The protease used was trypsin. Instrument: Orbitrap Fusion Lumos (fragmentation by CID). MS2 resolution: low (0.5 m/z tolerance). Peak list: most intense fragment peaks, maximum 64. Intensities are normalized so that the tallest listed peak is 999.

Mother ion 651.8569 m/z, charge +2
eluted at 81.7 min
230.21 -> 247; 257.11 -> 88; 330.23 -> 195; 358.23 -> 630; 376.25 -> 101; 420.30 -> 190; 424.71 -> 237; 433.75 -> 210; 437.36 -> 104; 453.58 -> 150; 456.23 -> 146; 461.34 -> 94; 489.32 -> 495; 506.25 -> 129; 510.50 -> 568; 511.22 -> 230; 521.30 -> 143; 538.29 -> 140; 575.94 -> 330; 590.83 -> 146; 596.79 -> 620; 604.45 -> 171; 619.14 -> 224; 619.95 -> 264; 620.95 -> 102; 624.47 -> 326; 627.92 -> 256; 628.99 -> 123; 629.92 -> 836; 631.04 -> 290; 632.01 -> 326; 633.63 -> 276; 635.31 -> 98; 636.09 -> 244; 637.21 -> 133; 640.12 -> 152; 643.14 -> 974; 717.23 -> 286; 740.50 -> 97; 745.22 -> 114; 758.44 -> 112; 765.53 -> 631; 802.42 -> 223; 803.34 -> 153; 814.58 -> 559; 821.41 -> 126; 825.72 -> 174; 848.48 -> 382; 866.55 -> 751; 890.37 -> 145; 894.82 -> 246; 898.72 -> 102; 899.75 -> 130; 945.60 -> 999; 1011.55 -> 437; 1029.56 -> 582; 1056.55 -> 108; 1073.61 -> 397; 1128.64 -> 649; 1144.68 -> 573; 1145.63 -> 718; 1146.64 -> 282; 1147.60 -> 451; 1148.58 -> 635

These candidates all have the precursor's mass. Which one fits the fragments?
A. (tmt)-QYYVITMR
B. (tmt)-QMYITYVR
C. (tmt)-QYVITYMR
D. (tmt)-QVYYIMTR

B fits best. Ion types: b and y; matched: 5 for A, 10 for B, 5 for C and 4 for D.

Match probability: 99%
Annotated peaks:
  437.36 y3
  538.29 y4
  814.58 y6
  945.60 y7
  358.23 b1
  489.32 b2
  765.53 b4
  866.55 b5
  1029.56 b6
  1128.64 b7
  420.30 y3-17
  521.30 y4-17
  635.31 b3-17
  848.48 b5-18
  1011.55 b6-18
  330.23 a1
  461.34 a2
  624.47 a3
  643.14 prec-18^2